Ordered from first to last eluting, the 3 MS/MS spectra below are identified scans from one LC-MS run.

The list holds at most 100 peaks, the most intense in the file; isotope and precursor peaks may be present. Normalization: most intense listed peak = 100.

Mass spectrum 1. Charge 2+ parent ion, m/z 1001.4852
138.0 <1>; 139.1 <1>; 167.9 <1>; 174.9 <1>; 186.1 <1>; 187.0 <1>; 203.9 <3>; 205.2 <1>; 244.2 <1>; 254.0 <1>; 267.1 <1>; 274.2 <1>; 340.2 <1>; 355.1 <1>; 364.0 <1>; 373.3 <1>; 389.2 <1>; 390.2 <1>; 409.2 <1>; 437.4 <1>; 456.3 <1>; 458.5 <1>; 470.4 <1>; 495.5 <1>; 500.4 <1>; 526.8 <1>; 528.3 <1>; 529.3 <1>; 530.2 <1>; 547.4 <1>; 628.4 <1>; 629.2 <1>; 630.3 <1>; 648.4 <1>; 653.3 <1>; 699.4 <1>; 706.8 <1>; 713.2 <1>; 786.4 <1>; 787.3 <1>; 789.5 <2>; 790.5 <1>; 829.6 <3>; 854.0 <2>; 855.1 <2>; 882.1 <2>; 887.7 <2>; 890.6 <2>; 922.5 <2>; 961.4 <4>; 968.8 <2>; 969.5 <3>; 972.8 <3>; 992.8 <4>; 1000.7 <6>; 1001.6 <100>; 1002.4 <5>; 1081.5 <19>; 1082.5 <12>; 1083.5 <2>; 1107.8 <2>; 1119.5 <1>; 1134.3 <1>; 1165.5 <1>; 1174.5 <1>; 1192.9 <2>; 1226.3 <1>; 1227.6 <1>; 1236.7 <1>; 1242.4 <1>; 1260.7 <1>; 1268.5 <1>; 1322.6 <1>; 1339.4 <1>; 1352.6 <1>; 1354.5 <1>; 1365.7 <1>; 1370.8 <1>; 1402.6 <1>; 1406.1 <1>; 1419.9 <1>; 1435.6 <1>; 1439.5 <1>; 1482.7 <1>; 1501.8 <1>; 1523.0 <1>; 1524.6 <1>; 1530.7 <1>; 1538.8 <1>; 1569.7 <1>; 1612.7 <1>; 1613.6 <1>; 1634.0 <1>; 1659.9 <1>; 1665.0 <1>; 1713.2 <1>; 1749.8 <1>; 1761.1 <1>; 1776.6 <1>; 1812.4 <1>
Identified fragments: 203.9 (y2 +GK), 390.2 (y3 +W), 648.4 (y5 +EE), 254.0 (b2 +RP), 882.1 (b8), 969.5 (b9 +S), 1226.3 (b11 +EQ), 1354.5 (b12 +K), 186.1 (y2-H2O), 364.0 (b3-H2O), 1081.5 (b10-NH3), 1082.5 (b10-NH3 M+1)
Plausible peptides:
* RPQANSVESEQKEEWGK 90%
Mass error: +0.3 ppm | Measured neutral mass: 2000.956 Da

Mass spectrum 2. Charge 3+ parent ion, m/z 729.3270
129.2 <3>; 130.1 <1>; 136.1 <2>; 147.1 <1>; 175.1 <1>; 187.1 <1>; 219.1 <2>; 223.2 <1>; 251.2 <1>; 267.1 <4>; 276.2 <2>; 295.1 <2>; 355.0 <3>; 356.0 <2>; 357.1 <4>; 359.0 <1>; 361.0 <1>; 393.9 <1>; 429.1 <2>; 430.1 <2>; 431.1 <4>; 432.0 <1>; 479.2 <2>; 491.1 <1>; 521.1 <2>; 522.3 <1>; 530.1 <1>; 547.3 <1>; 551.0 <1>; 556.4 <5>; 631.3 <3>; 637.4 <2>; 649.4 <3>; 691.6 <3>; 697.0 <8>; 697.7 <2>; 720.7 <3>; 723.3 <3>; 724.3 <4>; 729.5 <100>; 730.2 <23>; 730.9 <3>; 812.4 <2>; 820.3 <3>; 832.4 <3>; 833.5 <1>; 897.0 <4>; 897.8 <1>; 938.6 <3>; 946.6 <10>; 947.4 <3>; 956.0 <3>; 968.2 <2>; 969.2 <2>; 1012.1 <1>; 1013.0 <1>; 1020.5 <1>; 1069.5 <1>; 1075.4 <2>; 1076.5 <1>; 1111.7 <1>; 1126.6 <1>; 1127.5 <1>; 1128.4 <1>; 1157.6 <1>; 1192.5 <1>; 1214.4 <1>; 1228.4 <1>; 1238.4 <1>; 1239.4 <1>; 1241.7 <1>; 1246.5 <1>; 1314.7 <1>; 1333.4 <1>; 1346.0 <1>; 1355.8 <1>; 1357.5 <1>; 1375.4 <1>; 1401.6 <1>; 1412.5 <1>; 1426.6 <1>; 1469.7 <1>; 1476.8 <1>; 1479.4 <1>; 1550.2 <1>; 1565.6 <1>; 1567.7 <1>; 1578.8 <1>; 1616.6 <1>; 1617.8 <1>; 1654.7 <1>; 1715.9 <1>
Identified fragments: 147.1 (y1 +K), 276.2 (y2 +E), 547.3 (y4 +RD), 1111.7 (y9), 556.4 (y9++), 832.4 (y14++), 897.0 (y15++ +E), 946.6 (y16++ +V), 631.3 (y16+++), 295.1 (b2 +YM), 637.4 (b5 +VEN), 1075.4 (b9), 1238.4 (b10 +Y), 956.0 (b16++), 1020.5 (b17++ +E), 129.2 (y1-H2O), 267.1 (a2), 723.3 (prec-H2O+++), 136.1 (imm. Y), 1076.5 (b9 M+1), 1239.4 (b10 M+1)
Plausible peptides:
* YMVENHGEDYKAMARDEK 99%
Mass error: +1.1 ppm | Measured neutral mass: 2184.959 Da

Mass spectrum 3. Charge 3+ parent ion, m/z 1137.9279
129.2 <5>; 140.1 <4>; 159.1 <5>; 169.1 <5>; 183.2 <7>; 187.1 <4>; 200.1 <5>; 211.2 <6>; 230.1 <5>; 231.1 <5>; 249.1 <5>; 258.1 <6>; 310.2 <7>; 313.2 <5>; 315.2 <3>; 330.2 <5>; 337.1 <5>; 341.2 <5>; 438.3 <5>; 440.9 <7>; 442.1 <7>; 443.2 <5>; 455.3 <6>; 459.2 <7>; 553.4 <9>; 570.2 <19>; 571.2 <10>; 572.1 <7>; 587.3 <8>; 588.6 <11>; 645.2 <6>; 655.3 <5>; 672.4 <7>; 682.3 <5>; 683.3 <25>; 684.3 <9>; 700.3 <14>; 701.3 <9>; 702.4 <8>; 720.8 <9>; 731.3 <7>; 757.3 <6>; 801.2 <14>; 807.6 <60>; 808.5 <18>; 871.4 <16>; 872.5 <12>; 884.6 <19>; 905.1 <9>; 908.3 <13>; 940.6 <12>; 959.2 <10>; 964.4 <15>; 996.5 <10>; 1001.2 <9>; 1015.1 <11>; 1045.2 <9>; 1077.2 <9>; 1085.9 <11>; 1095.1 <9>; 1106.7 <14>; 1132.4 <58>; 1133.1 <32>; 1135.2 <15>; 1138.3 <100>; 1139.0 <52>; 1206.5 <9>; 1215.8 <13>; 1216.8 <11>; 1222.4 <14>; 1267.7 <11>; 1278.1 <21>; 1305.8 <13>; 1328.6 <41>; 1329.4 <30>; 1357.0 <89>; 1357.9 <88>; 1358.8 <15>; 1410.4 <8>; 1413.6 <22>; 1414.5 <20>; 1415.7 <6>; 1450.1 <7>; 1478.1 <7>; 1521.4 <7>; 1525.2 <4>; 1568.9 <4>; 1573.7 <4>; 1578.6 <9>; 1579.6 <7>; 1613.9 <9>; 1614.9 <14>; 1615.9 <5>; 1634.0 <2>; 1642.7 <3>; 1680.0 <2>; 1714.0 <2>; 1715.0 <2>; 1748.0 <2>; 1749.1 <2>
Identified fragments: 588.6 (y5), 645.2 (y6 +G), 871.4 (y8 +PE), 553.4 (y10++ +SF), 1613.9 (y15), 807.6 (y15++), 1045.2 (y20++), 1328.6 (y26++), 1357.0 (y27++ +G), 905.1 (y27+++), 1413.6 (y28++ +I), 258.1 (b2 +QE), 459.2 (b4 +SN), 587.3 (b5 +Q), 700.3 (b6 +I), 757.3 (b7 +G), 1568.9 (y31-H2O++), 570.2 (b5-NH3), 682.3 (b6-H2O), 683.3 (b6-NH3), 1305.8 (b13-H2O), 1132.4 (prec-H2O+++), 684.3 (b6-NH3 M+1)
Plausible peptides:
* QESNQIGPEGGILSSTTVPLVQASFPEGALTKR 90%
Mass error: -1.8 ppm | Measured neutral mass: 3410.762 Da

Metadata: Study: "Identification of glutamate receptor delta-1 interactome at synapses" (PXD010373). Sample: Mus musculus. The study maps proteins that bind the glutamate receptor delta-1 (GluD1) at developing synapses, to explain how it organises inhibitory synapses. GluD1 was immunoprecipitated from synaptic membrane fractions of postnatal day 15 mouse brains in three independent replicates, each compared with a control pull-down using total rabbit IgG. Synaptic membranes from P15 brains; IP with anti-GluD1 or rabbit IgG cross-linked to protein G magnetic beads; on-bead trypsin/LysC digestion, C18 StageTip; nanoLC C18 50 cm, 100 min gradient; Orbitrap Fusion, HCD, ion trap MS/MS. Recorded for this sample: strain: Swiss; material: brain synaptic membrane fraction; time: postnatal day 15; extract: immunoprecipitation, on-bead tryptic digest. The digesting enzyme was trypsin. Acquired on Orbitrap Fusion Lumos with HCD. Low-resolution MS/MS; allow 0.5 m/z on fragment masses.